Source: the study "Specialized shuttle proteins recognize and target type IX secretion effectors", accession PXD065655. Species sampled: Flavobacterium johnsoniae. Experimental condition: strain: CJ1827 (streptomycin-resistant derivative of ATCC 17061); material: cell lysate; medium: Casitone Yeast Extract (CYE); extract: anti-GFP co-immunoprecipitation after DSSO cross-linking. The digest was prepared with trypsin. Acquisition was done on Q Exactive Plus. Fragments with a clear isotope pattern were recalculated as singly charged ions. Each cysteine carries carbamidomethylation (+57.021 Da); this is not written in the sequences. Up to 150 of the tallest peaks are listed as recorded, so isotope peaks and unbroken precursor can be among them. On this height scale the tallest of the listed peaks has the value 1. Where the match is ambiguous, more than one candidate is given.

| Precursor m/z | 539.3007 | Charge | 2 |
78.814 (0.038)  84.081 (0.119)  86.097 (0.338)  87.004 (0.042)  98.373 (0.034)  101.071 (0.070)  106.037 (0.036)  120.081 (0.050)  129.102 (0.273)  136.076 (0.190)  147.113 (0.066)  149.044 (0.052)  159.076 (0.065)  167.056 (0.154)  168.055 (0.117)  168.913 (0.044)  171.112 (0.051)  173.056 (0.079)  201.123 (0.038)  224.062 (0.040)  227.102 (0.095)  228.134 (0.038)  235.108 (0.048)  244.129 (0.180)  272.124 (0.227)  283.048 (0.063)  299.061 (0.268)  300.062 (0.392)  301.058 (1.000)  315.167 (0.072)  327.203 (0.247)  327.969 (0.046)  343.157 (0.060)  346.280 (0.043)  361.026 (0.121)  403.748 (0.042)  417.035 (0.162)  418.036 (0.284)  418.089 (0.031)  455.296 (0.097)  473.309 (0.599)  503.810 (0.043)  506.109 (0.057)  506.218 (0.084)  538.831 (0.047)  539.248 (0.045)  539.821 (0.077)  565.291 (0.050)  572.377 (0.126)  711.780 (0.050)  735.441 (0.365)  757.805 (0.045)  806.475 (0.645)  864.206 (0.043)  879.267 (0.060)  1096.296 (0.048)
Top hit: N(deam)GVAYVPTKK, probability 98%
Modifications: deamidation on N1
Chemical formula: C49H80N12O15
Calculated monoisotopic mass: 1076.5866 Da
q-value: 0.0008
Order taken from the database: N1-G2, P7-K9
Fragment annotation:
84.081  imm. K-NH3
129.102  y1-H2O
136.076  imm. Y
147.113  y1
173.056  b2
228.134  internal-GVA
244.129  a3
272.124  b3
315.167  a4
327.203  internal-PTK
343.157  b4
403.748  y7^2
455.296  y4-H2O
473.309  y4
506.218  b5
572.377  y5
735.441  y6
806.475  y7